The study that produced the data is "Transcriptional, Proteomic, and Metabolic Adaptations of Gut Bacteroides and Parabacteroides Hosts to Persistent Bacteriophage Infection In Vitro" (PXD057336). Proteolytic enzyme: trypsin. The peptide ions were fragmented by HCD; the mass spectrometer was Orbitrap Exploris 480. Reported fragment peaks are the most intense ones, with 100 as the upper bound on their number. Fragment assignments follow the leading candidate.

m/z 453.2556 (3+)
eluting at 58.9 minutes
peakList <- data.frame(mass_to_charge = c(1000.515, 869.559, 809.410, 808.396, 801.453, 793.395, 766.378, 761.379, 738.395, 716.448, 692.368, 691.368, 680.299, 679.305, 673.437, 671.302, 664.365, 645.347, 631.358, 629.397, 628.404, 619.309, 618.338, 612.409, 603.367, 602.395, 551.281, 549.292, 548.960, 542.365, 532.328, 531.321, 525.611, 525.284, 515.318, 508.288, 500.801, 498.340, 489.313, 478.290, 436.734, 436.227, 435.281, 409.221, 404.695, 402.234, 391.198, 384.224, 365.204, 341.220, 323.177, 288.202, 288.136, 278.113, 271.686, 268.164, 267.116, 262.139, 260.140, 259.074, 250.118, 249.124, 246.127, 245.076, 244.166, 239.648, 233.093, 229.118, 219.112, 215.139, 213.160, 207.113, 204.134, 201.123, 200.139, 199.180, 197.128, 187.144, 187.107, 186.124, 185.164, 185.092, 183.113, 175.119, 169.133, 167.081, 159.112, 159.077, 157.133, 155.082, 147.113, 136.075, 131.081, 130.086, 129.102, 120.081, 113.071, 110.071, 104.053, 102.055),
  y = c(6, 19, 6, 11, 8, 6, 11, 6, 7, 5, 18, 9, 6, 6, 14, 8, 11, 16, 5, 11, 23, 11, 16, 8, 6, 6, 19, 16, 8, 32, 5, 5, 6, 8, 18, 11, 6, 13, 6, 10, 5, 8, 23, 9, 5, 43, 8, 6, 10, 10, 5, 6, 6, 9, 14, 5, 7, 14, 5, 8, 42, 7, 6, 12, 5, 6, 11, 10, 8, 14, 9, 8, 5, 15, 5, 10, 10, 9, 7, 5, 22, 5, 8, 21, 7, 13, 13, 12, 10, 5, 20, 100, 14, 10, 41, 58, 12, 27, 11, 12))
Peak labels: 175.119: y1, 489.313: y4, 602.395: y5, 673.437: y6, 869.559: y8, 435.281: y8++, 500.801: y9++, 229.118: b2, 201.123: a2, 102.055: E immonium, 104.053: M immonium
First choice: IDEMPVAIVSKR
Reliability: 0.90
Runners-up: nothing close
Modified residues: none; Molecular formula: C59H104N16O18S; Theoretical neutral mass: 1356.7435 Da; Precursor mass error: +1.1 ppm; Matched intensity: 11%; Bond coverage: 7 of 11; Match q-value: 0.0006; Residues whose order the peaks leave open: I1-D2, P5-V6, V9-K11